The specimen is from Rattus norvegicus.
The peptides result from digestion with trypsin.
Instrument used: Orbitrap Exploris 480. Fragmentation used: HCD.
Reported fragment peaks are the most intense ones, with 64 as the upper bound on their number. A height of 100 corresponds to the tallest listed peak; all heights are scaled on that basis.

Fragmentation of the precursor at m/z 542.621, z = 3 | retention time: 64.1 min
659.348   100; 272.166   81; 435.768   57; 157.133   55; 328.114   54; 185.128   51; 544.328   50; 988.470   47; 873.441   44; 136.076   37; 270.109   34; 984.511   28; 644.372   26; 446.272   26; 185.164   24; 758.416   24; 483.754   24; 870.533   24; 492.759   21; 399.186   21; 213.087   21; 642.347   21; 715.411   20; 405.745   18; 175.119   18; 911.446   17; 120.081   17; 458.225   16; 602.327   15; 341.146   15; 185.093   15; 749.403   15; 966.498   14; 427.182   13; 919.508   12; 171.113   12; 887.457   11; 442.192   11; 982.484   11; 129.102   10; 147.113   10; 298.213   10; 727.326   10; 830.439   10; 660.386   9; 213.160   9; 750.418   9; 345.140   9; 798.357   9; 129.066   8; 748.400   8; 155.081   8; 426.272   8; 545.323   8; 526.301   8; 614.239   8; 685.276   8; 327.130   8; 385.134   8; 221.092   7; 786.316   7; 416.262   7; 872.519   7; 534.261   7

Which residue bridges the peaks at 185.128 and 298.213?
The gap amounts to 113.085; the matching residue is leucine or isoleucine (L/I) at residue mass 113.084.

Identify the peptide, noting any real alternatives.
ALIGATDPGDATPGTIR
Estimated probability: 99%

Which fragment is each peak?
{"175.119": "y1", "446.272": "y4", "272.166": "y5 2+", "644.372": "y6", "715.411": "y7", "830.439": "y8", "887.457": "y9", "984.511": "y10", "492.759": "y10 2+", "185.128": "b2", "298.213": "b3", "426.272": "b5", "642.347": "b7", "911.446": "b10", "982.484": "b11", "526.301": "y5-NH3", "966.498": "y10-H2O", "483.754": "y10-H2O 2+", "157.133": "a2", "270.109": "int. DPG", "341.146": "int. PGDA", "345.140": "int. GATD", "385.134": "int. DPGD", "442.192": "int. PGDAT"}

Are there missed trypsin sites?
Zero missed sites.